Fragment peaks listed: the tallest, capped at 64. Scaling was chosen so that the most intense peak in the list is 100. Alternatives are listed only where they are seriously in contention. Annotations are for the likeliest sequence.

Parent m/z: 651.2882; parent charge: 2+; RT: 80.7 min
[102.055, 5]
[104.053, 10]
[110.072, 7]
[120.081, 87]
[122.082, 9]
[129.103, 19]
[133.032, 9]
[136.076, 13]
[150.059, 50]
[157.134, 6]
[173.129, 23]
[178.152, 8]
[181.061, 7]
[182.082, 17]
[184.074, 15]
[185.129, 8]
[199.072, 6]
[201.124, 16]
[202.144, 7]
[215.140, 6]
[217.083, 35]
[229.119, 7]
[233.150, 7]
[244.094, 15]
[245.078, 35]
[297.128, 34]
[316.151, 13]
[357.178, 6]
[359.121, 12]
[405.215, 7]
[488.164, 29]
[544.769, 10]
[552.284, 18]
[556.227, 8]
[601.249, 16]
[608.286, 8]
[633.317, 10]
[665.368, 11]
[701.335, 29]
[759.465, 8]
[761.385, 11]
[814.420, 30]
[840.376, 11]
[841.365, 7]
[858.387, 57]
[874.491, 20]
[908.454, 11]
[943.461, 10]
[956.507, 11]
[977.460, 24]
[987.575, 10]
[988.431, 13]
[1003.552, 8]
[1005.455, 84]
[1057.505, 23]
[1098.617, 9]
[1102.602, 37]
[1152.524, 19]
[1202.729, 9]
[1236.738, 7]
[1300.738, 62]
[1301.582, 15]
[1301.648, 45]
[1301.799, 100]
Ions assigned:
| m/z | ion |
|---|---|
| 102.055 | E immonium |
| 104.053 | M immonium |
| 120.081 | F immonium |
| 150.059 | y1 |
| 217.083 | a2 |
| 244.094 | internal EN |
| 245.078 | b2 |
| 297.128 | y2 |
| 357.178 | internal NEL |
| 359.121 | b3 |
| 405.215 | internal KEF |
| 488.164 | b4 |
| 552.284 | internal KEFF |
| 601.249 | b5 |
| 701.335 | y5 |
| 814.420 | y6 |
| 840.376 | b7-H2O |
| 841.365 | b7-NH3 |
| 858.387 | b7 |
| 943.461 | y7 |
| 977.460 | a8 |
| 988.431 | b8-NH3 |
| 1005.455 | b8 |
| 1057.505 | y8 |
| 1152.524 | b9 |
| 1301.582 | prec |
Top candidate: DENELKEFFM
Probability correct: 99%
PTMs: none
Calculated mass: 1300.5646 Da
Explained intensity: 53%
Cleavages seen: 7 of 9
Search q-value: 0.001
From protein: Ras GTPase-activating protein-binding protein 2 (G3BP2, Q9UN86)
Protein positions: 343-352
Species: Homo sapiens

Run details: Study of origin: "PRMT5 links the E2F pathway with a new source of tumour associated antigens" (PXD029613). Taxon: Homo sapiens. The sample: strain: HCT116; material: colon cancer cells. Measurement was carried out with no protease digestion. Instrument = Orbitrap Fusion Lumos.